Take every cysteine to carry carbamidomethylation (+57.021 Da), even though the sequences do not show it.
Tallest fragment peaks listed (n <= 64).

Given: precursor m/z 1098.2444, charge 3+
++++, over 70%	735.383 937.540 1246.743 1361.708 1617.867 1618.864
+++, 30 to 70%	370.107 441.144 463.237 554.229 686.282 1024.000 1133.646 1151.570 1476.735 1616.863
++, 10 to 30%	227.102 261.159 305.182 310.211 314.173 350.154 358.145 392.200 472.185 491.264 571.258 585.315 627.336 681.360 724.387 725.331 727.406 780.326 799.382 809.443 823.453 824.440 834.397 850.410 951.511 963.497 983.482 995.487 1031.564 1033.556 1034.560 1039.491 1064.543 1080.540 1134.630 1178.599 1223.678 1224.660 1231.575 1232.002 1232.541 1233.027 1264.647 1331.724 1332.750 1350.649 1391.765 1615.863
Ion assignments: y3+ = 305.18, y4+ = 491.26, y6+ = 735.38, y7+ = 850.41, y8+ = 963.50, y9+ = 1064.54, y10+ = 1151.57, y11+ = 1264.65, y12+ = 1361.71, y12++ = 681.36, y13+ = 1476.74, y18++ = 1024.00, y19++ = 1080.54, y21++ = 1178.60, b6+ = 727.41, b7+ = 824.44, b8+ = 937.54, b10+ = 1133.65, b11+ = 1246.74, int PE = 227.10, int IPV = 310.21, int PEM = 358.15, int PEMN = 472.19, int PEMNV = 571.26, int PLSTLD = 627.34, int PEMNVD = 686.28
Leading candidate: VKEEIQPIPVIPEMNVDPLSTLDPFWASK [almost certain, 99%]
Formula: C152H238N34O45S; Precursor error: +0.4 ppm; Neutral mass: 3291.711 Da

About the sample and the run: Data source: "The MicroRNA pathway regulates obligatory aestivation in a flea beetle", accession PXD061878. The sample was sourced from Psylliodes chrysocephalus. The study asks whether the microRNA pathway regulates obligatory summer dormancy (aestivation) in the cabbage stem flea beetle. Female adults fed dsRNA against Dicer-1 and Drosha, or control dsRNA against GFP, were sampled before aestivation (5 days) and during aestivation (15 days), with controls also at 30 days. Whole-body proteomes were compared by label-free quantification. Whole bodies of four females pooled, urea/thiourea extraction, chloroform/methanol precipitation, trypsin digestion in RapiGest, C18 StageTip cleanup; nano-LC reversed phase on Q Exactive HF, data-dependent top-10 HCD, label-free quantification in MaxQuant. Sample conditions: material: whole body, adult females (pool of 4). Digestion: trypsin. Fragmentation was done with HCD.